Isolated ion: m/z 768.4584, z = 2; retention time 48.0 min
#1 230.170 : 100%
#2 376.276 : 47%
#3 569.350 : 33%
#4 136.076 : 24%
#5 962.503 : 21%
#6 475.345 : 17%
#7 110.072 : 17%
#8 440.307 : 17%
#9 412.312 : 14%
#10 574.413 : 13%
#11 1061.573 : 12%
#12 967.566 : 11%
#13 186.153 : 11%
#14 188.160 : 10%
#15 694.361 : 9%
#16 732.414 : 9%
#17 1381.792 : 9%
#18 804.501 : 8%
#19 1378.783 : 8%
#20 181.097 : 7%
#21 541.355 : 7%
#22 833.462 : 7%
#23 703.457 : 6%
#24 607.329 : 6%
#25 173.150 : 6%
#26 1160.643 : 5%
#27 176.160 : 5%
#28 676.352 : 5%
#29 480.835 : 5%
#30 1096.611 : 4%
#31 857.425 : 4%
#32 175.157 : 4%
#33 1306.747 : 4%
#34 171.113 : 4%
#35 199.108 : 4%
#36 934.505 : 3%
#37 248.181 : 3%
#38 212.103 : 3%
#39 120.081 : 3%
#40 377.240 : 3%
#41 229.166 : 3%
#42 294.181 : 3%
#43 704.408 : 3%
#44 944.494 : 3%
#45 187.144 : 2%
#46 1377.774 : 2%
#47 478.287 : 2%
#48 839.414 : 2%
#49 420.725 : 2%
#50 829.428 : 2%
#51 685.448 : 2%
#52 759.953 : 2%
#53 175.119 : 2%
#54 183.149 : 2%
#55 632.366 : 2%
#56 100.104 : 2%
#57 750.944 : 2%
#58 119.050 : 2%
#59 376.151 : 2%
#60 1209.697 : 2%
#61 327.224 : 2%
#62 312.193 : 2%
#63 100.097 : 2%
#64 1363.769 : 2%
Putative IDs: {"[TMT6plex]-PLEYTEVVK[TMT6plex]": "99%"}
Modified residues: a TMT 6/10/11-plex tag on the N-terminus and a TMT 6/10/11-plex tag on K9; Monoisotopic mass: 1534.9012 Da; Precursor error: +0.7 ppm; Explained intensity: 68%; Backbone bonds with an ion: 8 of 8; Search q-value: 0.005; Protein: Titin (Ttn, A2ASS6); Residues: 28664-28672; Neutral mass: 1534.902 Da; Cleavage: one end was not made by the enzyme; Residues the ladder does not order: none
Peak annotations: 376.276 y1 +K[TMT6plex], 475.345 y2 +V, 574.413 y3 +V, 703.457 y4 +E, 804.501 y5 +T, 967.566 y6 +Y, 1096.611 y7 +E, 1209.697 y8 +L, 327.224 b1 +[TMT6plex]-P, 440.307 b2 +L, 569.350 b3 +E, 732.414 b4 +Y, 833.462 b5 +T, 962.503 b6 +E, 1061.573 b7 +V, 1160.643 b8 +V, 685.448 y4-H2O, 944.494 b6-H2O, 412.312 a2, 541.355 a3, 934.505 a6, 759.953 parent-NH3²⁺, 136.076 imm Y, 230.170 tag ion

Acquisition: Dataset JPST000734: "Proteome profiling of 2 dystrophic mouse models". In terms of species, the sample is from Mus musculus. The sample was digested using trypsin. MS/MS on Q Exactive, fragmentation by HCD.